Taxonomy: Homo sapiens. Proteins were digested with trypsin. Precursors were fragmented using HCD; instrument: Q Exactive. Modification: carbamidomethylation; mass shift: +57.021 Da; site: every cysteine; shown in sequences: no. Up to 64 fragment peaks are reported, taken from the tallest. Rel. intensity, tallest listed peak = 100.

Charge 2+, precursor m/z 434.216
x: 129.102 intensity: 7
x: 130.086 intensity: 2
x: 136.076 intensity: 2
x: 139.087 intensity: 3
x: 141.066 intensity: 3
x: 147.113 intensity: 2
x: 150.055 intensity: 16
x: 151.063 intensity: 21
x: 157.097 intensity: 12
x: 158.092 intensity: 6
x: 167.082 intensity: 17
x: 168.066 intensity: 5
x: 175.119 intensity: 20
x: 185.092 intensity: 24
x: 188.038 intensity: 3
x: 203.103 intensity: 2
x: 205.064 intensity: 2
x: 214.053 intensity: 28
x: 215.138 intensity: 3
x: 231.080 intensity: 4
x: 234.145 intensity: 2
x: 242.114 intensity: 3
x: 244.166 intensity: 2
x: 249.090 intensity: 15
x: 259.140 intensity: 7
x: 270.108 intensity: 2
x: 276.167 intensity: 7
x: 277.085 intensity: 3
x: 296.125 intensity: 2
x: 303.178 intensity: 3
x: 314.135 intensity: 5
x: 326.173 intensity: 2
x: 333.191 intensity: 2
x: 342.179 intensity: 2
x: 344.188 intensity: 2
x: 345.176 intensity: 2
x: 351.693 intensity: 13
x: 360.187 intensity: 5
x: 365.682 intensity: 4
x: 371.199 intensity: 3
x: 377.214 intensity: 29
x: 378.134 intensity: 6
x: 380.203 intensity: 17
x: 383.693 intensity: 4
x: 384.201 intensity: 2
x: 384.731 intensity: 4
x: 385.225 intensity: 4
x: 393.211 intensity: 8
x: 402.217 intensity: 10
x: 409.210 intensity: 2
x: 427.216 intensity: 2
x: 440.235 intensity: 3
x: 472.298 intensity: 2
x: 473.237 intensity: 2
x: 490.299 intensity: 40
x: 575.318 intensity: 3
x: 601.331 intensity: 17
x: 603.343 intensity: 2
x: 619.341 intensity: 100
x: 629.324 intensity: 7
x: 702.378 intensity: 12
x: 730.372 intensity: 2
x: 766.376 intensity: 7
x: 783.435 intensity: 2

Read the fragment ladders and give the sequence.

Taking the precursor at m/z 434.216 with its charge of 2+, we get a neutral mass of 866.417 Da.

Series: y; read from: C-terminus; start: water plus a proton (19.018):
y1 175.119: +156.101 = R
y2 276.167: +101.048 = T
y3 377.214: +101.047 = T
y4 490.299: +113.085 = L/I
y5 619.341: +129.042 = E
y6 766.376: +147.035 = M(+15.99)
Delta (MH+ - last y): 101.05 = T

b ladder from the N-terminus, baseline proton = 1.007:
b2 249.090: +248.083 = maybe M(+15.99) + T; order not shown
b3 378.134: +129.044 = E

This spectrum was matched to TM[Oxidation]ELTTR, which has a computed mass of 866.417 Da. The masses do not tell L from I, so that choice is not read from the ladders.

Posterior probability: 0.99
Interpreted peaks:
- 158.092: y1-NH3
- 175.119: y1
- 185.092: b2-CH4SO
- 203.103: internal TT
- 215.138: internal LT
- 231.080: b2-H2O
- 249.090: b2
- 259.140: y2-NH3
- 276.167: y2
- 277.085: internal M[Oxidation]E
- 314.135: b3-CH4SO
- 351.693: y6-CH4SO++
- 360.187: y3-NH3
- 377.214: y3
- 378.134: b3
- 383.693: y6++
- 402.217: precursor-CH4SO++
- 427.216: b4-CH4SO
- 490.299: y4
- 601.331: y5-H2O
- 619.341: y5
- 702.378: y6-CH4SO
- 766.376: y6